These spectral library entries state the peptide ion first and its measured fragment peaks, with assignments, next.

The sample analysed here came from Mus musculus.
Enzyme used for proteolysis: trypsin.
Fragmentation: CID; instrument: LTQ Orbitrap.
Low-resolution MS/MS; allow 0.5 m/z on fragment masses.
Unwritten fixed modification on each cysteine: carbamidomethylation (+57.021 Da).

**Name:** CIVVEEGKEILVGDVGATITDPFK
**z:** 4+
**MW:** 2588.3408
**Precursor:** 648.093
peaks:
(391.32,19%) (y3)
(466.43,12%)
(472.23,22%) (b4)
(483.42,15%)
(493.40,22%)
(506.27,49%) (y4)
(507.39,11%) (y4 M+1)
(511.42,15%)
(515.75,9%)
(547.52,11%)
(548.26,12%)
(559.45,8%)
(563.92,11%)
(565.34,26%)
(566.73,41%)
(568.54,11%)
(573.46,12%)
(574.47,8%)
(579.43,33%) (b10(2+))
(580.70,14%)
(587.93,9%)
(590.56,37%)
(592.48,17%)
(601.77,24%)
(602.56,25%)
(607.41,61%) (y5)
(608.37,14%) (y5 M+1)
(609.43,11%)
(610.59,22%)
(611.58,9%)
(614.86,19%)
(616.50,58%)
(618.08,19%)
(619.87,9%)
(621.72,11%)
(622.58,8%)
(624.17,44%)
(624.91,14%)
(627.26,11%)
(628.15,14%)
(630.56,20%)
(631.47,10%)
(635.84,58%) (b11(2+))
(636.55,22%)
(639.18,62%)
(640.02,47%)
(656.13,10%)
(658.33,11%)
(663.43,23%)
(664.99,9%)
(678.80,8%)
(681.41,37%)
(685.70,100%) (b12(2+))
(686.55,21%)
(687.62,44%)
(688.66,14%)
(695.79,51%)
(708.19,22%)
(713.68,19%)
(714.69,12%)
(715.51,11%)
(720.57,41%) (y6)
(721.57,26%)
(722.56,12%)
(727.92,12%)
(734.06,11%)
(765.18,14%)
(767.01,37%)
(767.62,19%)
(771.74,61%) (b14(2+))
(772.55,16%)
(786.68,60%)
(787.56,8%)
(800.76,8%)
(807.29,9%)
(813.38,8%)
(814.53,10%)
(821.46,44%) (y7)
(822.51,13%) (y7 M+1)
(825.46,9%)
(828.98,9%)
(842.81,12%)
(847.92,9%)
(849.28,34%) (b16(2+))
(850.27,35%)
(856.68,12%)
(857.69,8%)
(871.08,11%)
(885.30,26%) (b17(2+))
(886.21,14%)
(899.72,20%)
(926.99,15%)
(931.58,20%)
(932.65,10%)
(935.70,18%) (b18(2+))
(949.57,18%) (y9)
(950.75,12%) (y9 M+1)
(956.71,29%)
(1044.51,8%) (b9)
(1150.85,19%)
$$$$
Match probability: 0.99

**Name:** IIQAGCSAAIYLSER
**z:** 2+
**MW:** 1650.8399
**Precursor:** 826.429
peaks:
(355.21,14%) (b3)
(391.26,27%) (y3)
(426.36,9%) (b4)
(504.33,33%) (y4)
(611.16,10%)
(627.95,10%)
(629.18,9%)
(643.35,9%) (b6)
(644.36,8%)
(667.39,97%) (y5)
(668.48,34%) (y5 M+1)
(695.47,8%)
(704.68,38%)
(705.47,13%)
(713.56,100%) (y13(2+))
(714.45,23%)
(719.57,9%)
(739.86,8%)
(744.75,10%)
(750.78,8%)
(753.63,8%)
(758.92,15%)
(760.67,10%)
(761.81,14%)
(764.66,10%)
(769.24,13%)
(770.12,12%)
(772.34,18%)
(773.13,14%)
(774.15,15%)
(775.23,9%)
(777.60,9%)
(780.58,39%) (y6)
(781.59,16%) (y6 M+1)
(782.49,12%)
(783.56,17%)
(784.52,9%)
(785.41,7%)
(787.19,12%)
(789.17,14%)
(790.92,11%)
(793.78,14%)
(794.74,14%)
(795.50,7%)
(798.40,8%)
(799.83,15%)
(800.62,9%)
(801.54,14%) (b8)
(802.43,16%)
(805.33,23%)
(806.28,23%)
(807.07,9%)
(807.92,16%)
(808.57,38%)
(809.50,38%)
(810.49,9%)
(811.73,12%)
(812.74,13%)
(814.88,27%)
(815.73,20%)
(817.24,33%) (parent-H2O(2+))
(818.18,10%)
(851.59,54%) (y7)
(852.78,23%) (y7 M+1)
(861.73,10%)
(865.94,8%)
(872.57,22%) (b9)
(922.37,21%)
(923.53,37%)
(924.76,9%)
(956.68,10%)
(967.63,10%)
(979.55,9%)
(985.61,43%) (b10)
(986.69,31%) (b10 M+1)
(993.72,8%)
(1009.56,37%) (y9)
(1010.52,12%) (y9 M+1)
(1011.46,8%)
(1019.68,11%)
(1025.68,17%)
(1048.51,8%)
(1058.00,15%)
(1064.65,26%)
(1065.59,9%)
(1076.24,10%)
(1125.63,11%)
(1148.54,16%) (b11)
(1149.65,14%) (b11 M+1)
(1150.73,10%)
(1169.63,26%) (y10)
(1170.63,18%) (y10 M+1)
(1226.59,28%) (y11)
(1227.59,22%) (y11 M+1)
(1228.64,14%)
(1261.73,16%) (b12)
(1262.66,14%) (b12 M+1)
(1297.67,36%) (y12)
(1298.54,30%) (y12 M+1)
(1299.62,9%)
$$$$
Match probability: 0.99